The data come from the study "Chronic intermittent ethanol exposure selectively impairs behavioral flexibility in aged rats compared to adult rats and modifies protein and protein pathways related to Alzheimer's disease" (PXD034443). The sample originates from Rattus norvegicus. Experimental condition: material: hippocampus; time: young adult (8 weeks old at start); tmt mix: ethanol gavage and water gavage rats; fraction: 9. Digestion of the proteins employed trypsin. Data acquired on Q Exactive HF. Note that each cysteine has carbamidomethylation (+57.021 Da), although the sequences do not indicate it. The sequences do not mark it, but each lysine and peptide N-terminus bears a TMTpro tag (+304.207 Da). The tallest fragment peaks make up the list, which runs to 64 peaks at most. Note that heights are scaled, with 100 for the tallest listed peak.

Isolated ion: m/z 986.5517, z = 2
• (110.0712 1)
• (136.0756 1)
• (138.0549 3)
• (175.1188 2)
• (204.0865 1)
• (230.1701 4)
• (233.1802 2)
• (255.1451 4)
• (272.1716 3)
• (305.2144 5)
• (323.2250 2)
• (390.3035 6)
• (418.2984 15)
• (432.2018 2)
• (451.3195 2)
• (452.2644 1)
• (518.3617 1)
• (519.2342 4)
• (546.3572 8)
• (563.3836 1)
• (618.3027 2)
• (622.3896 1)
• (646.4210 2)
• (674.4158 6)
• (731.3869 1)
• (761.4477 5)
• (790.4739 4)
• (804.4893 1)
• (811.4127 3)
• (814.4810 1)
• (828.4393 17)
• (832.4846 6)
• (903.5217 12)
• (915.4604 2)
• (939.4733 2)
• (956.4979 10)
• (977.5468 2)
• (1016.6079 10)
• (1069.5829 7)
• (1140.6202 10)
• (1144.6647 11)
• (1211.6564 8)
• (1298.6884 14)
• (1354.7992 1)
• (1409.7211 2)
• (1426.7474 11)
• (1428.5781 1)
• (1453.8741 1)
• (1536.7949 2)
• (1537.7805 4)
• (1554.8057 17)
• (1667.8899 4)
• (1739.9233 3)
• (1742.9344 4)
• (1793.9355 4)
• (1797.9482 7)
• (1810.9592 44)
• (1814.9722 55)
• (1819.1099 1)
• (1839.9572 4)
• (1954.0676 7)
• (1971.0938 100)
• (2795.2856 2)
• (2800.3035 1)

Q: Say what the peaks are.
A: 828.4393 = y7 | 1554.8057 = y14 | 418.2984 = b1 | 1298.6884 = y12 | 903.5217 = b6 | 1144.6647 = b8 | 1426.7474 = y13 | 956.4979 = y8 | 1016.6079 = b7 | 1140.6202 = y10 | 1211.6564 = y11 | 546.3572 = b2 | 1069.5829 = y9 | 832.4846 = b5 | 674.4158 = b3 | 390.3035 = a1 | 305.2144 = whole tag | 761.4477 = b4 | 519.2342 = y4 | 255.1451 = y2-NH3 | 1537.7805 = y14-NH3 | 272.1716 = y2 | 811.4127 = y7-NH3 | 977.5468 = precursor-H2O++ | 618.3027 = y5 | 1409.7211 = y13-NH3 | 939.4733 = y8-NH3 | 1536.7949 = y14-H2O | 432.2018 = y3 | 646.4210 = a3 | 175.1188 = y1 | 804.4893 = a5 | 814.4810 = b5-H2O | 731.3869 = y6 | 1453.8741 = b11 | 518.3617 = a2 | 1354.7992 = b10

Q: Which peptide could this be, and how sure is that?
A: LQQSAAIQPLVSCPR
Confidence in the match: confident
Alternatives: none in contention

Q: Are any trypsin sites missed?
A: Zero.

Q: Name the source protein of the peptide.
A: Geranylgeranyl transferase type-2 subunit alpha (Rabggta, Q08602), residues 520 to 534.

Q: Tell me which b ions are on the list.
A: b1, b2, b3, b4, b5, b6, b7, b8, b10 and b11.

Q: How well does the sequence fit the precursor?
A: The m/z should be 986.5521 in theory, so the error is -0.4 ppm.